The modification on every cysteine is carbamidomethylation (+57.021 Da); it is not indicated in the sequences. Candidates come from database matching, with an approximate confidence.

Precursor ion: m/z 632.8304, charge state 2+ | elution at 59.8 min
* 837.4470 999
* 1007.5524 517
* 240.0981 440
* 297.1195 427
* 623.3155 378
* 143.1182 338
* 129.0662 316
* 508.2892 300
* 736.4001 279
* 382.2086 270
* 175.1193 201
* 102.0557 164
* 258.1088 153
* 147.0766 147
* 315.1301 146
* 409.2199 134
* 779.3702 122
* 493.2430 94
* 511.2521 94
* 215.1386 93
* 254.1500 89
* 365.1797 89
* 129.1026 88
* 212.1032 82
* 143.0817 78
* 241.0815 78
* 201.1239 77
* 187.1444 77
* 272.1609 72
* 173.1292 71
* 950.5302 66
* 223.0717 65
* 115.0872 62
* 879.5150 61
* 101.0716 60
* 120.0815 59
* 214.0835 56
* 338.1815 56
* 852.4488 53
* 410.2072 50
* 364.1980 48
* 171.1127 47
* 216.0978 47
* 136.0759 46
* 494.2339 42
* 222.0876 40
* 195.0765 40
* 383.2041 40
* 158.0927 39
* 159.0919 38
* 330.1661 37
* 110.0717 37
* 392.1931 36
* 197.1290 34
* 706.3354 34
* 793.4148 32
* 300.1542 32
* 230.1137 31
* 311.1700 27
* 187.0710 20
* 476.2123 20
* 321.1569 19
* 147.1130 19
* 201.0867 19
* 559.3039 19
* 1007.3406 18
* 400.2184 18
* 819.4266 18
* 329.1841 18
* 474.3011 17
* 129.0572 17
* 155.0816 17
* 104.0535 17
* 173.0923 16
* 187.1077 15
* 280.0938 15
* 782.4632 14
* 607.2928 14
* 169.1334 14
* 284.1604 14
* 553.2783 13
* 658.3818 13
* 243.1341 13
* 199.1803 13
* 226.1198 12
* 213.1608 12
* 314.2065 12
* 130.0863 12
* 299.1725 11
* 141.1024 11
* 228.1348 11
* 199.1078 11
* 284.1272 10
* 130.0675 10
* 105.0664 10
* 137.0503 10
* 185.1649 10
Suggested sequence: EQGITIDVAYR 99%
Modifications: none
Formula: C55H89N15O19
Error: +0.3 ppm
Cleavages seen: 9 of 10
Protein match: Multifunctional fusion protein (cysC, A1BAB6)
Residues: 95-105
Protein's organism: Paracoccus denitrificans
Residues whose order the peaks leave open: E1-Q2
Labelled peaks: [(837.4470, "y7"), (1007.5524, "y9"), (240.0981, "b2-H2O"), (297.1195, "b3-H2O"), (623.3155, "y5"), (143.1182, "GI-CO internal"), (508.2892, "y4"), (736.4001, "y6"), (175.1193, "y1"), (102.0557, "a1"), (258.1088, "b2"), (315.1301, "b3"), (409.2199, "y3"), (511.2521, "b5-H2O"), (215.1386, "IT internal"), (254.1500, "GIT-H2O internal"), (241.0815, "b2-NH3"), (187.1444, "IT-CO internal"), (272.1609, "GIT internal"), (950.5302, "y8"), (101.0716, "imm Q"), (338.1815, "y2"), (410.2072, "b4-H2O"), (171.1127, "GI internal"), (136.0759, "imm Y"), (158.0927, "y1-NH3"), (330.1661, "TID internal"), (392.1931, "y3-NH3"), (197.1290, "IT-H2O internal"), (230.1137, "a2"), (321.1569, "y2-NH3"), (559.3039, "y10-H2O^2"), (400.2184, "QGIT internal"), (299.1725, "QGI internal")]

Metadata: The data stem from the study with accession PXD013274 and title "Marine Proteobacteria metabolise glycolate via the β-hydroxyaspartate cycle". The biological source of the sample is Paracoccus denitrificans PD1222. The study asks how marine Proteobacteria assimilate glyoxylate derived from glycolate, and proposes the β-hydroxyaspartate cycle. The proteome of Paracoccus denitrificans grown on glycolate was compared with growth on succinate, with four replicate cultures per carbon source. The protease here was trypsin. Instrument: Q Exactive.